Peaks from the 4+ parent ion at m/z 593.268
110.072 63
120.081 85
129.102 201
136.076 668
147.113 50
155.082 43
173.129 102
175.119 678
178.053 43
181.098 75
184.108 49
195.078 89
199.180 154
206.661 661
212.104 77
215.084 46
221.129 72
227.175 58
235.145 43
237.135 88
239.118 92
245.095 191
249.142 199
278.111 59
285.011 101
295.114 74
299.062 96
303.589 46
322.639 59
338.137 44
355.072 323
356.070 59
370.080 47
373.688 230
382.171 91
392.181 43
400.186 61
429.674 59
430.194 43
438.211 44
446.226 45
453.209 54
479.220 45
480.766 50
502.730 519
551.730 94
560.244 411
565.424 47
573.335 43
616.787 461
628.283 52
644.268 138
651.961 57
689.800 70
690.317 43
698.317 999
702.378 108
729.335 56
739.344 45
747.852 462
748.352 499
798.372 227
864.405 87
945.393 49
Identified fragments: 110.072 imm. H; 136.076 imm. Y; 175.119 y1; 184.108 a2; 195.078 b2-NH3; 212.104 b2; 245.095 PM(ox) internal; 373.688 y5 2+; 382.171 b4-H2O; 392.181 YLD internal; 400.186 b4; 438.211 y6 2+; 453.209 y3; 479.220 b5-H2O; 502.730 y7 2+; 551.730 y8-NH3 2+; 560.244 y8 2+; 616.787 y9 2+; 644.268 b6; 689.800 y10-NH3 2+; 698.317 y10 2+; 729.335 y5-NH3; 739.344 y11-NH3 2+; 747.852 y11 2+; 748.352 y11 2+ M+1; 798.372 y12 2+
Likeliest peptide: NPSTPM(ox)MTVYLDEEHRYDR (0.75); else NPSTPMM(ox)TVYLDEEHRYDR (0.20)
Organism: Pyrococcus furiosus; Neutral mass: 2369.043 Da

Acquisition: The specimen is from Pyrococcus furiosus. Conditions of this sample: material: His-tag affinity eluate from cell lysate; genotype: His-tagged rpoD (RNA polymerase subunit D); treatment: pulldown bait: His-tagged RNA polymerase; time: 12 hours growth; medium: half-strength SME with yeast extract, peptone, pyruvate; setting: 95 °C, anaerobic. The proteins had been digested by trypsin. Instrument: Q Exactive HF.